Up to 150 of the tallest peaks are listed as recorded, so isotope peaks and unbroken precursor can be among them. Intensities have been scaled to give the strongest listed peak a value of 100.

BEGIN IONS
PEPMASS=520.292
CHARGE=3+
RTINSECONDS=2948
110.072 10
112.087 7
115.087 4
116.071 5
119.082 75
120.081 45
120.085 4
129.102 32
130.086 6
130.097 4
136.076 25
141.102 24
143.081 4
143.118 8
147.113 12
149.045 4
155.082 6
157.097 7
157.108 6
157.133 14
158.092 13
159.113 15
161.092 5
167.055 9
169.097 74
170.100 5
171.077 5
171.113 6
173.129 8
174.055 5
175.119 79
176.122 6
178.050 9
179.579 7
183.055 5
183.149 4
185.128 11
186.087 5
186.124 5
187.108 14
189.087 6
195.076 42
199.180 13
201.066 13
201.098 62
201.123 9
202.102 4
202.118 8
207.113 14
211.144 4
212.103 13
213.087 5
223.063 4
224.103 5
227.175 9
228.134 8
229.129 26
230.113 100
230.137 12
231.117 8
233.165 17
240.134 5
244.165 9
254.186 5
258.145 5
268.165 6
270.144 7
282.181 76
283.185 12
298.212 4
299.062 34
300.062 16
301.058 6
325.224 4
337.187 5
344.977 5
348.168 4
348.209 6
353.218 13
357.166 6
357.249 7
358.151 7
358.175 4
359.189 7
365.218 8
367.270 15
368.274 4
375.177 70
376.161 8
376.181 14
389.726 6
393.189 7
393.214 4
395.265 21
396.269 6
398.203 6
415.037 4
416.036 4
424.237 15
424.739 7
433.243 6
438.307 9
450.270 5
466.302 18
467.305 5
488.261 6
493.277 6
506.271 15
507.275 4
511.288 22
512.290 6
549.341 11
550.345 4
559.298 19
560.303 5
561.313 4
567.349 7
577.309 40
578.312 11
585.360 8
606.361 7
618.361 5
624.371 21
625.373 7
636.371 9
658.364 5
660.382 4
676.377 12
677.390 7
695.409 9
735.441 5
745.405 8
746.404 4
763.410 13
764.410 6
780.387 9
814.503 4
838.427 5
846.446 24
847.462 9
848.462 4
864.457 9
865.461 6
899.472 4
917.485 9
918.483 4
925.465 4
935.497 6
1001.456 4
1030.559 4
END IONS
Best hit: TQPALLATSVALW(+31.99)R
Assignment confidence: very likely, 90%
Modified residues: dioxidation on W13 | Chemical formula: C70H115N19O21 | Explained intensity: 42% | Bonds covered: 11 of 13 | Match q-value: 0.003 | Species: Aliivibrio salmonicida | Measured neutral mass: 1557.854 Da | Order taken from the database: T1-Q2, P3-A4
Explained peaks: 112.09 (imm R-NH3) | 157.11 (y1-H2O+) | 158.09 (y1-NH3+) | 175.12 (y1+) | 176.12 (y1+ 13C) | 202.12 (a2+) | 212.10 (b2-H2O+) | 213.09 (b2-NH3+) | 230.11 (b2+) | 231.12 (b2+ 13C) | 240.13 (internal SVA-H2O) | 258.15 (internal SVA) | 282.18 (internal PAL) | 283.19 (internal PAL 13C) | 298.21 (internal ALL) | 375.18 (y2-H2O+) | 376.16 (y2-NH3+) | 376.18 (y2-H2O+ 13C) | 393.19 (y2+) | 395.27 (internal PALL) | 396.27 (internal PALL 13C) | 398.20 (b4+) | 466.30 (internal PALLA) | 467.31 (internal PALLA 13C) | 488.26 (y3-H2O+) | 493.28 (b5-H2O+) | 506.27 (y3+) | 507.28 (y3+ 13C) | 511.29 (b5+) | 512.29 (b5+ 13C) | 559.30 (y4-H2O+) | 560.30 (y4-H2O+ 13C) | 567.35 (internal PALLAT) | 577.31 (y4+) | 578.31 (y4+ 13C) | 606.36 (b6-H2O+) | 624.37 (b6+) | 625.37 (b6+ 13C) | 676.38 (y5+) | 695.41 (b7+) | 745.41 (y6-H2O+) | 746.40 (y6-H2O+ 13C) | 763.41 (y6+) | 764.41 (y6+ 13C) | 846.45 (y7-H2O+) | 864.46 (y7+) | 865.46 (y7+ 13C) | 917.49 (y8-H2O+) | 918.48 (y8-H2O+ 13C) | 935.50 (y8+) | 1030.56 (y9-H2O+)

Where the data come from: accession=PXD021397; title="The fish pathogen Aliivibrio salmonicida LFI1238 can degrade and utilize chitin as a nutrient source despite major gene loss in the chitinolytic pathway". Biological source: Aliivibrio salmonicida LFI1238. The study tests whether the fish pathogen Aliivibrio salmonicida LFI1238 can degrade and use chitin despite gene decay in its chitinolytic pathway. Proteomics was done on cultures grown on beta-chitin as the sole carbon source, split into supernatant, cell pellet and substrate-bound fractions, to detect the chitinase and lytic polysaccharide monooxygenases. The sample: strain: LFI1238; medium: minimal medium with 1% beta-chitin as sole carbon source; time: mid-exponential phase. The proteins were cleaved with trypsin. Mass spectrometer Q Exactive, fragmentation HCD.